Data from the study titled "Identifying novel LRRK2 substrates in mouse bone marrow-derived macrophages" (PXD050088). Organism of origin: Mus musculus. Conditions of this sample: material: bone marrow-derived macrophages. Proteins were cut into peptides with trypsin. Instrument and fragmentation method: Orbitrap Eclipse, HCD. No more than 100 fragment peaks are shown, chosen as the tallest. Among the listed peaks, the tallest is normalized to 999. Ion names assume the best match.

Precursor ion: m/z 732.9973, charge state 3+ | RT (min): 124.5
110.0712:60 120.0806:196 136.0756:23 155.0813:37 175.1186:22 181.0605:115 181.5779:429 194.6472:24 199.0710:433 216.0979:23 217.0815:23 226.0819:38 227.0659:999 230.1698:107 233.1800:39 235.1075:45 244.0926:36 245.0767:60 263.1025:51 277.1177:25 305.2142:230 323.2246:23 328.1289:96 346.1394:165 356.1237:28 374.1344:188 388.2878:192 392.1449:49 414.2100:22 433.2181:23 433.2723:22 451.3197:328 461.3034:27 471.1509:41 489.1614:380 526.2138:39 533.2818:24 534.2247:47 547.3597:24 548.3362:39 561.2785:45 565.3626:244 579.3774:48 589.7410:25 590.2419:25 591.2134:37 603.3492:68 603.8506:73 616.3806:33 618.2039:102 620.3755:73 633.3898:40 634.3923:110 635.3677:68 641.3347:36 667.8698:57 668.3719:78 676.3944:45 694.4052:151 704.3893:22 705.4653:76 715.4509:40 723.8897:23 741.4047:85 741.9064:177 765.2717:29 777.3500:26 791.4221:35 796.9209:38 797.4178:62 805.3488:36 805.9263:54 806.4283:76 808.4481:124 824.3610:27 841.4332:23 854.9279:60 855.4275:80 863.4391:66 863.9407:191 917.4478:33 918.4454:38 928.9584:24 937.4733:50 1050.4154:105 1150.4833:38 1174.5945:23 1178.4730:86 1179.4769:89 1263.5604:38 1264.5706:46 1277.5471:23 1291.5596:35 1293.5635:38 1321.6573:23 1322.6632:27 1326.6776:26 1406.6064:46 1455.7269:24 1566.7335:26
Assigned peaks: 120.0806 is Imm-F, 216.0979 is int(NE-CO), 217.0815 is int(DE-CO), 226.0819 is int(NE-H2O), 227.0659 is b2-H3PO4, 235.1075 is int(DF-CO), 244.0926 is int(NE), 245.0767 is int(DE), 263.1025 is int(DF), 277.1177 is int(EF), 305.2142 is tag ion, 374.1344 is b3-H3PO4, 392.1449 is int(FDE), 414.2100 is int(ERQ), 433.2181 is int(FER), 451.3197 is y1, 489.1614 is b4-H3PO4, 548.3362 is y2-NH3, 561.2785 is int(FERQ), 565.3626 is y2, 589.7410 is b9-H3PO4^2, 590.2419 is b9-H3PO4^2 iso1, 603.3492 is y7^2, 603.8506 is y7^2 iso1, 618.2039 is b5-H3PO4, 667.8698 is y8^2, 668.3719 is y8^2 iso1, 676.3944 is y3-H2O, 694.4052 is y3, 741.4047 is y9^2, 765.2717 is b6-H3PO4, 791.4221 is y4-NH3, 796.9209 is y10-H2O^2, 797.4178 is y10-NH3^2, 805.9263 is y10^2, 806.4283 is y10^2 iso1, 808.4481 is y4, 854.9279 is y11-NH3^2, 855.4275 is y11-NH3^2 iso1, 863.4391 is y11^2, 1050.4154 is b8-H3PO4, 1178.4730 is b9-H3PO4, 1179.4769 is b9-H3PO4 iso1, 1291.5596 is b10-H3PO4
Rank 1: [Acetyl]-S[Phospho]DFDEFERQLNENK[TMTpro]
Conf.: 0.99
Mods: acetylation on the N-terminus, phosphorylation on S1 and a TMTpro tag on K14 | Formula: C85[13C]7H139N22[15N]2O36P | Calculated monoisotopic mass: 2195.9697 Da | Intensity explained: 56% | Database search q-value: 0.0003 | From protein: Splicing factor U2AF 65 kDa subunit (U2af2, P26369) | Position in protein: 2-15 | Precursor neutral mass: 2195.970 Da | Residues whose order the peaks leave open: S1-F3, R8-L10